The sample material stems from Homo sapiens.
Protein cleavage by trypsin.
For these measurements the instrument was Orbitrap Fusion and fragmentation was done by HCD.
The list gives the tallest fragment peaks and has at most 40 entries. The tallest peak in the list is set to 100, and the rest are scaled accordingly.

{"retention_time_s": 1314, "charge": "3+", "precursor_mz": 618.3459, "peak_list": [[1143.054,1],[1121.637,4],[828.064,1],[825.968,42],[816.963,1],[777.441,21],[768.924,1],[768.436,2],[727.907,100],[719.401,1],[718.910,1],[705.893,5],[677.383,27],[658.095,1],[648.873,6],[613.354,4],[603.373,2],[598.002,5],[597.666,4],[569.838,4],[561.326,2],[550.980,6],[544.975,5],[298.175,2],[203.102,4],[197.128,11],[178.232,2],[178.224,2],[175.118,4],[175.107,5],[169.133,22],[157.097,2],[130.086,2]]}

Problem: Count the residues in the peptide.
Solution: Length: 18 residues.

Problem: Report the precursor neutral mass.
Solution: The calculation (m/z − 1.00728) × 3 returns 1852.016 Da.

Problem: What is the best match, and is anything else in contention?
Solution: TTPVTGASPGGLRELQLR
Chance of being right: 99%

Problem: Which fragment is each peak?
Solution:
y1	175.118
y10^2+	569.838
y11^2+	613.354
y12^2+	648.873
y13^2+	677.383
y14^2+	727.907
y15^2+	777.441
y16^2+	825.968
y16^3+	550.980
b2	203.102
y10-NH3	1121.637
y10-NH3^2+	561.326
y15-H2O^2+	768.436
y15-NH3^2+	768.924
y16-H2O^2+	816.963
a2	175.107
int. PV-CO	169.133
int. PV	197.128
int. TPV	298.175